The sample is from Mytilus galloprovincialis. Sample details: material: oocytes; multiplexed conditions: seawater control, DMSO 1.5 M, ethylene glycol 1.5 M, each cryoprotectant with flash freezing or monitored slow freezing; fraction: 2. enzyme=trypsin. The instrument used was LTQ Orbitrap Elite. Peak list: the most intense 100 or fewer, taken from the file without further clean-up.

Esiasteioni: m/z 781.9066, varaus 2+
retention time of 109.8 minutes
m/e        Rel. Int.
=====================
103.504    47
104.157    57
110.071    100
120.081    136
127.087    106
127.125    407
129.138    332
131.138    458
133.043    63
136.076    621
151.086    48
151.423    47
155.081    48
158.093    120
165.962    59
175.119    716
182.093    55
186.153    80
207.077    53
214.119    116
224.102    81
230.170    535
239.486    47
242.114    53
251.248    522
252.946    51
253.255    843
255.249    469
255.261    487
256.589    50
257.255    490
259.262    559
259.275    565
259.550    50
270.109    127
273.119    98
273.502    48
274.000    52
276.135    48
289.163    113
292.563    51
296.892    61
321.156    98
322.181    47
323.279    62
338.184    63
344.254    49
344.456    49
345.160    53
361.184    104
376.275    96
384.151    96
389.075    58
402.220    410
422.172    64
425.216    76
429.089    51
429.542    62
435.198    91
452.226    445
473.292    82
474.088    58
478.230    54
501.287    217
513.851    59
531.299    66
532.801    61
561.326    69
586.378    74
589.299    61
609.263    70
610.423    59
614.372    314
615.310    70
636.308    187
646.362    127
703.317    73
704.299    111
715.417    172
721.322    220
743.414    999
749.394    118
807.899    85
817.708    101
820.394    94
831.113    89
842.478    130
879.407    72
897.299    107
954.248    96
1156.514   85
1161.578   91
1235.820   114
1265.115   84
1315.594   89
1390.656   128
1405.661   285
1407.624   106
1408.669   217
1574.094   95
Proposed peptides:
1) (+229.16)-GDVLEVPGDNYR (99%)
Calculated mass: 1561.7939 Da
Precursor error: +3.0 ppm
Explained intensity: 43%
Cleavages seen: 8 of 11
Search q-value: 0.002
Source protein: Tudor domain-containing protein 1/4/6/7 (MGAL_10B084163, A0A8B6FHM3)
Protein positions: 482-493
Observed mass: 1561.799 Da
Residues whose order the peaks leave open: G1-D2, P7-D9
Peak labels:
tag reporter	127.125
tag reporter	129.138
tag reporter	131.138
imm(Y)	136.076
y1-NH3+	158.093
y1+	175.119
intact tag	230.170
internal PGD	270.109
y2-NH3+	321.156
y2+	338.184
internal PGDN	384.151
b2+	402.220
y3-NH3+	435.198
y3+	452.226
a3+	473.292
b3+	501.287
a4+	586.378
b4+	614.372
y6-H2O+	703.317
y6-NH3+	704.299
a5+	715.417
y6+	721.322
b5+	743.414
y7+	820.394
b6+	842.478